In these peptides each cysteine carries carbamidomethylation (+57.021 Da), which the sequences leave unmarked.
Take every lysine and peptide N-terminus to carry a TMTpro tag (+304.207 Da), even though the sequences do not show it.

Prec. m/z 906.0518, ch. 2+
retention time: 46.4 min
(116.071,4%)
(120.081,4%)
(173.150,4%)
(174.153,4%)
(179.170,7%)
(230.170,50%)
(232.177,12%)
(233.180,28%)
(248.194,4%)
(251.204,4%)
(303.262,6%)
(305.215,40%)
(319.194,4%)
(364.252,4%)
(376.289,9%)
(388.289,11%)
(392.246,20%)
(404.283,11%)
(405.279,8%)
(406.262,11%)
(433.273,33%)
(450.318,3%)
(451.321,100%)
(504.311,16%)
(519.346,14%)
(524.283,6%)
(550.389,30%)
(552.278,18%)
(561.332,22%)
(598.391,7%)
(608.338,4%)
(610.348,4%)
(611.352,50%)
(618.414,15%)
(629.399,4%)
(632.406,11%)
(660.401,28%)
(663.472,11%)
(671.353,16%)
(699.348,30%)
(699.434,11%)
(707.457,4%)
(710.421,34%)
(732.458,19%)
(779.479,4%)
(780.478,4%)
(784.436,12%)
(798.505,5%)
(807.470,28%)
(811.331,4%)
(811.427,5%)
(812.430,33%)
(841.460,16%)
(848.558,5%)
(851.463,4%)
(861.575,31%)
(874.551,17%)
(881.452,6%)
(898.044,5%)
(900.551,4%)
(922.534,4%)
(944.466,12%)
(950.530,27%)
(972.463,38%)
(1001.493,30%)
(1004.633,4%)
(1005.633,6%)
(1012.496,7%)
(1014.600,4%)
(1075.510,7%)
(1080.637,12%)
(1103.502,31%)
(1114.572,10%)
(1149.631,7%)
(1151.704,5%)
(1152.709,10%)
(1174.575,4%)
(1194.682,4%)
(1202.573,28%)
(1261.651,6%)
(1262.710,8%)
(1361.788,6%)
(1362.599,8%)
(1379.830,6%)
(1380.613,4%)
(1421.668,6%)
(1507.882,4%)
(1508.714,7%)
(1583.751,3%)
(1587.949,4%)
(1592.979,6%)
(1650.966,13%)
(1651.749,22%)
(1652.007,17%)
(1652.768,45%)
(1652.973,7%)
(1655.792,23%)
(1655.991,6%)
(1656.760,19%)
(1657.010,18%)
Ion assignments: 120.081 [Imm-F] | 305.215 [whole tag] | 405.279 [a1] | 433.273 [b1] | 451.321 [y1] | 504.311 [b2] | 550.389 [y2] | 561.332 [b3] | 632.406 [a4] | 660.401 [b4] | 663.472 [y3] | 779.479 [a5] | 807.470 [b5] | 861.575 [y5] | 922.534 [a6] | 950.530 [b6] | 1004.633 [y6] | 1151.704 [y7]
Peptide call: QAGVFE[Methyl]PTIVK, probable
Mods: methylation on E6
Calculated mass: 1810.0850 Da
Precursor mass error: +2.3 ppm
Matched intensity: 29%
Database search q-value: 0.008
Source protein: T-complex protein 1 subunit alpha (TCP1, P17987)
Position in protein: 500-510
Organism: Homo sapiens
Precursor neutral mass: 1810.089 Da
Residues the ladder does not order: P7-T8

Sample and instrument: Sample source (organism): Homo sapiens. Recorded for this sample: material: cells; health: childhood B cell precursor acute lymphoblastic leukemia; extract: soluble protein after heat treatment; fraction: 57. The digest was prepared with trypsin. Fragmentation by HCD; spectra measured on Q Exactive HF.